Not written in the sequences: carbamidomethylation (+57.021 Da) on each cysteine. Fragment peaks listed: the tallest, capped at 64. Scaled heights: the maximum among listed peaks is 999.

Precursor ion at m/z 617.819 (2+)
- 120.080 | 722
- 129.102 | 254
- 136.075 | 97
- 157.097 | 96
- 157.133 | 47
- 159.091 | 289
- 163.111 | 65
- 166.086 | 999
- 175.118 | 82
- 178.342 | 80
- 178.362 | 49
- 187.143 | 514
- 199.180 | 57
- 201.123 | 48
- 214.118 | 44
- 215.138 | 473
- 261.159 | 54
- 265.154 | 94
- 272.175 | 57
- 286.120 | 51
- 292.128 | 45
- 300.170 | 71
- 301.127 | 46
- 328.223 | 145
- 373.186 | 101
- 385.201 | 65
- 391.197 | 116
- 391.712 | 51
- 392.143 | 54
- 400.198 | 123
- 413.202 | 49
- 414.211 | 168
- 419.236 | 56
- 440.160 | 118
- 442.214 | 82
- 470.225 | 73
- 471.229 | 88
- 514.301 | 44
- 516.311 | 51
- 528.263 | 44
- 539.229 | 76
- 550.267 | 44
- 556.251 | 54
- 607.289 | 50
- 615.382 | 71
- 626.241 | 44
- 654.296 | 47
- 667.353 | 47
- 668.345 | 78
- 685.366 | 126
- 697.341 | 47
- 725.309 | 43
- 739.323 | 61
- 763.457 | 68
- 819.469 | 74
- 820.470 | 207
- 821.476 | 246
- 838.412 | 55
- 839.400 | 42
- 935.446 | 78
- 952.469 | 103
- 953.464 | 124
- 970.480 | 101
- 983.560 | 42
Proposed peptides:
1) TIIWNGPMGVF, 0.99
Modified residues: none
Elemental formula: C59H87N13O14S
Share of listed intensity explained: 61%
Bond coverage: 7 of 10
Measured neutral mass: 1233.623 Da
Cleavage: one end was not made by the enzyme
Order not fixed by the main ion series: T1-I2, P7-G9
Explained peaks: y1 at 166.086; immonium F at 120.080; a2 at 187.143; b2 at 215.138; immonium W at 159.091; internal GV-CO at 129.102; internal IWN at 414.211; b3 at 328.223; b6 at 685.366; b9-H2O isotope at 953.464; b9-H2O at 952.469; b9 at 970.480; internal GV at 157.097; y2 at 265.154; b6-NH3 at 668.345; internal IW at 300.170; internal IW-CO at 272.175; internal GPM at 286.120; y6 at 607.289; b6-H2O at 667.353; internal WN at 301.127; y5 at 550.267; b4 at 514.301

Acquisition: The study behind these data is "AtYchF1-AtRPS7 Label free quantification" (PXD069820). In terms of species, the sample is from Arabidopsis thaliana. Conditions of this sample: material: whole seedlings; time: 11 days old. The proteins had been digested by trypsin. Precursors were fragmented using HCD; instrument: Orbitrap Fusion Lumos.